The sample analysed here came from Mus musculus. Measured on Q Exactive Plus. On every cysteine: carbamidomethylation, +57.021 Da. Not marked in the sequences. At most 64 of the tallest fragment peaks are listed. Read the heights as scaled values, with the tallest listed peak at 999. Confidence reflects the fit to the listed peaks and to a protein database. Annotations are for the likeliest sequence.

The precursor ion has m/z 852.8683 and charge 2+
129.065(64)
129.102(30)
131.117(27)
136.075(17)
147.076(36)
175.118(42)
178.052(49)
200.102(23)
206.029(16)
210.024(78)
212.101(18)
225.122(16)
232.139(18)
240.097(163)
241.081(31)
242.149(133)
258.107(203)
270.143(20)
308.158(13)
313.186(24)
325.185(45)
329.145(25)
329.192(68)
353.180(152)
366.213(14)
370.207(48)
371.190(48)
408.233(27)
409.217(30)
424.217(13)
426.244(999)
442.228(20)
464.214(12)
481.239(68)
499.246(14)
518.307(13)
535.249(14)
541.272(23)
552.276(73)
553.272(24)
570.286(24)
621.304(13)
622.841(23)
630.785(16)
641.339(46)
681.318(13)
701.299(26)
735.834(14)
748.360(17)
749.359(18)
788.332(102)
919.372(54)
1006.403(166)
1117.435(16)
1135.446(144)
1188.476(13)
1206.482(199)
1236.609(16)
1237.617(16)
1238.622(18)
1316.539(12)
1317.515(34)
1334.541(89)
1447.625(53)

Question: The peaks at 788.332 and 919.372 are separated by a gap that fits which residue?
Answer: The residue mass of methionine (M) is 131.040, which matches the gap of 131.040.

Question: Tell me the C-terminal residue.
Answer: Arginine, i.e. R.

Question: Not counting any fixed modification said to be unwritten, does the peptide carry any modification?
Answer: None to report.

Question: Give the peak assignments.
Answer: {"175.12": "y1", "232.14": "y2", "329.19": "y3", "426.24": "y4", "541.27": "y5", "701.30": "y6", "788.33": "y7", "919.37": "y8", "1006.40": "y9", "1135.45": "y10", "1206.48": "y11", "1334.54": "y12", "1447.63": "y13", "258.11": "b2", "371.19": "b3", "499.25": "b4", "570.29": "b5", "408.23": "y4-H2O", "409.22": "y4-NH3", "1117.44": "y10-H2O", "1188.48": "y11-H2O", "1316.54": "y12-H2O", "1317.52": "y12-NH3", "240.10": "b2-H2O", "241.08": "b2-NH3", "353.18": "b3-H2O", "481.24": "b4-H2O", "552.28": "b5-H2O", "681.32": "b6-H2O", "200.10": "int. QA", "242.15": "int. QL", "313.19": "int. LQA", "329.15": "int. QAE", "370.21": "int. QLQ", "442.23": "int. LQAE", "553.27": "b5-H2O iso1"}

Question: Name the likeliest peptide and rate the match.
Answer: EQLQAESMSCDPPGR
How sure: 99%

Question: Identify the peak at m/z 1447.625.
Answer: What appears at m/z 1447.625 is y13, namely the last 13 residues (LQAESMSCDPPGR), charge 1+.